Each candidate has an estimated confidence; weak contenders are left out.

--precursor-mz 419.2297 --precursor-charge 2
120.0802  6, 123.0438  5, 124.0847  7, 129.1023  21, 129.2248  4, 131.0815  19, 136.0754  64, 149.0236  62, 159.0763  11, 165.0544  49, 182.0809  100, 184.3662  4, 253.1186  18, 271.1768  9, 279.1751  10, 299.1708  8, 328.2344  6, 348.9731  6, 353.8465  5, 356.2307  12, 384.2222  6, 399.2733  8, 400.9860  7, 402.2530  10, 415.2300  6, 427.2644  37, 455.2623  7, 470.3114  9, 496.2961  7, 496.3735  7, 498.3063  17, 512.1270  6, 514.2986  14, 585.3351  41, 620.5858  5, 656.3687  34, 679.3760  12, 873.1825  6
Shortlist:
- SAAKGVAAY (very high, 99%)
PTMs: none
Molecular formula: C37H60N10O12
Mass error: +6.7 ppm
Stretches of unproven order: S1-A2, A3-G5
Assigned peaks:
131.0815 → a(2)
136.0754 → Y immonium
159.0763 → b(2)
182.0809 → y(1)
253.1186 → y(2)
271.1768 → int. AAK
299.1708 → int. GVAA
356.2307 → int. AKGV
415.2300 → b(5)
514.2986 → b(6)
585.3351 → b(7)
656.3687 → b(8)
679.3760 → y(7)

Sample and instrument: The sample material stems from Homo sapiens. Conditions of this sample: strain: C1R.B*35:01; material: B-lymphoblastoid cells; genotype: transfected with HLA-B*35:01; treatment: uninfected; extract: HLA class I peptides immunopurified with W6/32 antibody; fraction: pool 8. No protease was added before measurement. Spectra from Q Exactive.